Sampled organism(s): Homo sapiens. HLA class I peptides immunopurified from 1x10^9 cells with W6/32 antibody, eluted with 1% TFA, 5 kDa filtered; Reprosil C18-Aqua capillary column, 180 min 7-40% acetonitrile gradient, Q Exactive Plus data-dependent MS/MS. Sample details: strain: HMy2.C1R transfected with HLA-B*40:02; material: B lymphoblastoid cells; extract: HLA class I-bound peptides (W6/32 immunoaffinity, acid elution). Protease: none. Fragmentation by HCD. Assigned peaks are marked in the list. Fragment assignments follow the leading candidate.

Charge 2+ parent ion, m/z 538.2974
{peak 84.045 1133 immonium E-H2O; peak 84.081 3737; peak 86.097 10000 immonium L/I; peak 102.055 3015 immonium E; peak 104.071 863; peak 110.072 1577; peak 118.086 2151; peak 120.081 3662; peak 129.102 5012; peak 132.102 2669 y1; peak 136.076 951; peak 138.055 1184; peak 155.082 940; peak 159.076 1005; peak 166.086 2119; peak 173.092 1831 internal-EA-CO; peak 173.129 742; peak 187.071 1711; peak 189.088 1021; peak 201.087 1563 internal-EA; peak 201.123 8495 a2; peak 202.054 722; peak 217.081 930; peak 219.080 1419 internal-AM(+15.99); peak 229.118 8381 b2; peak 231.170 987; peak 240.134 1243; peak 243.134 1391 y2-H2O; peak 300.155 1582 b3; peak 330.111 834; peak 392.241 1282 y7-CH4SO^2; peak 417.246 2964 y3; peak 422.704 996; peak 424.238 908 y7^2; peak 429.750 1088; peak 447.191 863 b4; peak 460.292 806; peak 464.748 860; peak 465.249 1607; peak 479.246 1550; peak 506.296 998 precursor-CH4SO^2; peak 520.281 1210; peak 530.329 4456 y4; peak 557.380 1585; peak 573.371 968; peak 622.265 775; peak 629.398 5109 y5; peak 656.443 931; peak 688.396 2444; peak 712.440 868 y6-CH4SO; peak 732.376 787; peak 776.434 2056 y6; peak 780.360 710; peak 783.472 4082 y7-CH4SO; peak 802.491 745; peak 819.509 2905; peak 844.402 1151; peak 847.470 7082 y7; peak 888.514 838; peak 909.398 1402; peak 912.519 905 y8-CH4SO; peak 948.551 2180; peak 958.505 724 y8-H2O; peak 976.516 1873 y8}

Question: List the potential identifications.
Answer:
  VEAM(+15.99)VIREL | 0.99
Apparently also in the isolation window: KEYVGIVRL [z=2] - y5 557.38, y6 656.44, y7 819.51, y8 948.55